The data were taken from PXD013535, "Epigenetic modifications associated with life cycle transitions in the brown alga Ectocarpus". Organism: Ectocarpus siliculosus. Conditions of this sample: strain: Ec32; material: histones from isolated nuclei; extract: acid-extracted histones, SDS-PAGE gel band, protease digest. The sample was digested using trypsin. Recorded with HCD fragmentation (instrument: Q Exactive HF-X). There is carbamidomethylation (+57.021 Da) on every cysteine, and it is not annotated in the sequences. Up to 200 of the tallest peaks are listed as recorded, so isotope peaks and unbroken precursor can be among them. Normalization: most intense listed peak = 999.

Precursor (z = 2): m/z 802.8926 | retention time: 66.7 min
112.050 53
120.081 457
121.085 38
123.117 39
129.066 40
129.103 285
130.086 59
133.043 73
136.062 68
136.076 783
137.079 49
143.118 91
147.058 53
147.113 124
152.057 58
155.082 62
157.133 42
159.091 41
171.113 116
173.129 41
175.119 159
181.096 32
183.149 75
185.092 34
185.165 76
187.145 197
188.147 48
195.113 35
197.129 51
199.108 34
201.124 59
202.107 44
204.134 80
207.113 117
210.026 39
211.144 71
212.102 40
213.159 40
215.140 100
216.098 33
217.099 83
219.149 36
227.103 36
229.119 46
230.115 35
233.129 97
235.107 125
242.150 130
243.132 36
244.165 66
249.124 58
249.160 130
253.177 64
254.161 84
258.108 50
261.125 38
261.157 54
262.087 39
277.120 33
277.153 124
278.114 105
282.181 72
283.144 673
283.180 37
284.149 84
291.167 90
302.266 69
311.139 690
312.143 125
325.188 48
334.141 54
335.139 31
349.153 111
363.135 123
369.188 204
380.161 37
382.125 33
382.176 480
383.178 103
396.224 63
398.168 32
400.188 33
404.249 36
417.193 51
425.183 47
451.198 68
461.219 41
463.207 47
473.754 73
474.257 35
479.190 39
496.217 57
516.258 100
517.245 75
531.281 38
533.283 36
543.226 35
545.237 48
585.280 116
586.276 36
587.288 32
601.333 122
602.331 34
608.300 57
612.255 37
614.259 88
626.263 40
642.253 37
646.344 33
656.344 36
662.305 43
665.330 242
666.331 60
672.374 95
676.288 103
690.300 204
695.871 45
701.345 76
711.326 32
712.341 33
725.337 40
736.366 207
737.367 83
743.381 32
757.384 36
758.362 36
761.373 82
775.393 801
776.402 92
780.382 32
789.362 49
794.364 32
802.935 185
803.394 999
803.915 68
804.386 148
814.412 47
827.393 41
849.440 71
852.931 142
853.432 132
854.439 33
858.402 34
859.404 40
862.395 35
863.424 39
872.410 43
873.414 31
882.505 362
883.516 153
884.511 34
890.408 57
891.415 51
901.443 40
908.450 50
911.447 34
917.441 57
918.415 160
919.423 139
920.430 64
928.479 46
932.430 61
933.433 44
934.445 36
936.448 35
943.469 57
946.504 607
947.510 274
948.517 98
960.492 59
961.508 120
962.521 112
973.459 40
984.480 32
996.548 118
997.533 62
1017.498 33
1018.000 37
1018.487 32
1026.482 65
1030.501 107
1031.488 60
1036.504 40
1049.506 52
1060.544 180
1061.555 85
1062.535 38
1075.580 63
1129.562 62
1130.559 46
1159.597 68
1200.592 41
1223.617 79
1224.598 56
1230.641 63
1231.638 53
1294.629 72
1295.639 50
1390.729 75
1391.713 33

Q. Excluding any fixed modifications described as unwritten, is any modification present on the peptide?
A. Yes, it has oxidation on M11.

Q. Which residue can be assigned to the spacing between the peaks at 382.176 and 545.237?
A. The residue mass of tyrosine (Y) is 163.063, which matches the gap of 163.061.

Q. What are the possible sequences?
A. FYAYNPLAGGM(+15.99)LSGK
Reliability: firm
Runners-up: none

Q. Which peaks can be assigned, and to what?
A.
136.076	immonium Y
311.139	b2
283.144	a2
946.504	y10
382.176	b3
120.081	immonium F
882.505	y10-CH4SO
129.103	y1-H2O
947.510	y10 iso1
665.330	y7
736.366	y8
1060.544	y11
883.516	y10-CH4SO iso1
242.150	internal LAG
312.143	b2 iso1
147.113	y1
601.333	y7-CH4SO
996.548	y11-CH4SO
349.153	internal AYN
383.178	b3 iso1
948.517	y10 iso2
291.167	y3
1061.555	y11 iso1
284.149	a2 iso1
737.367	y8 iso1
204.134	y2
1223.617	y12
517.245	a4
473.754	y10^2
282.181	internal PLA
849.440	y9
396.224	internal NPLA
1230.641	y13-CH4SO
666.331	y7 iso1
130.086	y1-NH3
608.300	y6
1231.638	y13-CH4SO iso1
137.079	immonium Y iso1
545.237	b4
325.188	internal NPL
262.087	internal GGM(+15.99)
121.085	immonium F iso1
642.253	b5-NH3
404.249	y4
474.257	y10^2 iso1
602.331	y7-CH4SO iso1
398.168	internal YAY

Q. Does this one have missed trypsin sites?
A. The peptide contains none.

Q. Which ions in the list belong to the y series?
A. y1, y2, y3, y4, y6, y7, y8, y9, y10, y11 and y12.